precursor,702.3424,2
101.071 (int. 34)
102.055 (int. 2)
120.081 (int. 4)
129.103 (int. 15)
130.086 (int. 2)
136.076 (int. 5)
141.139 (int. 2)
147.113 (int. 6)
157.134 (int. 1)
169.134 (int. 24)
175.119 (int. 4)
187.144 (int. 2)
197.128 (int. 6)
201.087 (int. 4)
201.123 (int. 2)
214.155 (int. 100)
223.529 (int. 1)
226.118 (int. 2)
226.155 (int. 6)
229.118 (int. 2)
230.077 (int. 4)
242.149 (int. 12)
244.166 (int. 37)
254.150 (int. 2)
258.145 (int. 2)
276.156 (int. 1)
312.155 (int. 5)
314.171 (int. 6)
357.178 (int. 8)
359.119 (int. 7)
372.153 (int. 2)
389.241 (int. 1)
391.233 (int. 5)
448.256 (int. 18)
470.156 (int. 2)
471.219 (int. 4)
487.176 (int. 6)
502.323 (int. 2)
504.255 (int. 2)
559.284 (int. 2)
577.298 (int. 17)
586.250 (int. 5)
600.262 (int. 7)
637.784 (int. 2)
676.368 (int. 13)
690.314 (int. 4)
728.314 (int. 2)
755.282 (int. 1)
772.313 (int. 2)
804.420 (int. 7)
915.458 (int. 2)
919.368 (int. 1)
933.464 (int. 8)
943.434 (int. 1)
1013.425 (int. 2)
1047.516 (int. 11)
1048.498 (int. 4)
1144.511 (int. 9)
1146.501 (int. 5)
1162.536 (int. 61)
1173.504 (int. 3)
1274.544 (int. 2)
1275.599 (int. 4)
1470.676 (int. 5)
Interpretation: (+57.02)-AIDNEQVEGFPK [more likely than not, 70%]; else anything else [less likely, 30%]
Precursor neutral mass: 1402.670 Da
Assignments: a2 214.155 | y10 1162.536 | y2 244.166 | a1 101.071 | y4 448.256 | y5 577.298 | y1-H2O 129.103 | y6 676.368 | b2 242.149 | y9 1047.516 | b3 357.178 | y8 933.464 | b5 600.262 | y7 804.420 | int DNE 359.119 | int DNEQ 487.176 | y1 147.113 | y2-H2O 226.155 | y3 391.233 | imm F 120.081 | int DN 230.077 | b4 471.219 | int NEQ 372.153 | y1-NH3 130.086 | y5-H2O 559.284 | y8-H2O 915.458 | imm E 102.055 | int ID 229.118 | int ID-CO 201.123 | b6 728.314

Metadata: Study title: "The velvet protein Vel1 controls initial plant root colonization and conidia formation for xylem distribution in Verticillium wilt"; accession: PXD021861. The sample is from Verticillium dahliae JR2. Sample conditions: strain: JR2; material: mycelium; medium: potato dextrose medium; time: 72 h growth; extract: GFP-Trap affinity pull-down. Digestion enzyme: trypsin. Analysis was carried out on Q Exactive HF. Charge deconvolution was applied to those fragments whose charge was readable.